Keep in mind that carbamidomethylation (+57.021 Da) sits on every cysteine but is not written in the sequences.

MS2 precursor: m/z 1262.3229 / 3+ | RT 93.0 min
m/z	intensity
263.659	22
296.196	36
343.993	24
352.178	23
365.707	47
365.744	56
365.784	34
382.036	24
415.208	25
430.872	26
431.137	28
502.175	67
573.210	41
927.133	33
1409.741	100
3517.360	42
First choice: [Acetyl]-SGDEAAPVVVPPPVAEPAAIPEDMDLMTALELTLRK
Reliability: 35%
Not ruled out: none of these (65%)
Precursor neutral mass: 3783.947 Da
Marked peaks: 1409.741 = y_26(2+); 502.175 = b_5; 573.210 = b_6; 296.196 = PVV internal; 431.137 = b_4

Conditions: Organism of origin: Arabidopsis thaliana. Proteins were digested with trypsin. MS2 spectra: HCD, acquired on Q Exactive.